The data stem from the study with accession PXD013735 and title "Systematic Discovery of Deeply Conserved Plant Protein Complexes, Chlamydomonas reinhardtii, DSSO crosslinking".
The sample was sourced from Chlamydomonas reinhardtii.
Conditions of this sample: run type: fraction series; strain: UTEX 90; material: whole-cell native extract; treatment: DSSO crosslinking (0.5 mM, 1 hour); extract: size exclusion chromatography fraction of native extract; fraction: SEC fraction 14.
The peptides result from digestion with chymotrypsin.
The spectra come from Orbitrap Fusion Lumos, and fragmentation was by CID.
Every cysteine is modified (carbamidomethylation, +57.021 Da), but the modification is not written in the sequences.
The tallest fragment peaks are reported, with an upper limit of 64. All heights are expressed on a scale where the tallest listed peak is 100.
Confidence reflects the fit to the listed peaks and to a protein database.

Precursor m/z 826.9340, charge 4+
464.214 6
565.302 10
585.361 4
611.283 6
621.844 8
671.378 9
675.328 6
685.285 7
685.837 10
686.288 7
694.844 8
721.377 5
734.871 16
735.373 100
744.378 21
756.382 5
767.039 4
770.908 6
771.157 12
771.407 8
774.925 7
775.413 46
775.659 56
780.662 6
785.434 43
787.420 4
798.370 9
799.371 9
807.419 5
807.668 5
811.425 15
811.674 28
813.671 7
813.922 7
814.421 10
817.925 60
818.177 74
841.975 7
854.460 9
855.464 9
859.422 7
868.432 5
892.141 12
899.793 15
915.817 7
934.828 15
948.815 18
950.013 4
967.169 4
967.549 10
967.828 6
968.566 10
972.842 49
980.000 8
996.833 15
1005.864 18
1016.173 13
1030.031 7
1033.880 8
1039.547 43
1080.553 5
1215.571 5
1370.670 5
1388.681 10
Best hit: TSTVNGATLTKATCDTIVEVLNGGDATKPRTL
Confidence: strong, 90%
Mods: only the fixed ones
Chemical formula: C138H238N40O51S
Error: +2.7 ppm
Matched intensity: 24%
Bond coverage: 14 of 31
Precursor neutral mass: 3303.707 Da
Order taken from the database: T1-S2, V4-N5, T8-K11, D15-T16, V18-E19, N22-L32
Marked peaks:
  785.434 y15++
  1039.547 y30+++
  744.378 y21+++
  1005.864 y29+++
  934.828 y27+++
  892.141 y25+++
  1388.681 b14-H2O
  565.302 y11++
  671.378 y13++
  694.844 b14-H2O++
  621.844 y12++
  859.422 b17-H2O++
  841.975 y16++
  915.817 y26+++
  1030.031 y19++
  868.432 b17++
  1080.553 y20++
  950.013 y18++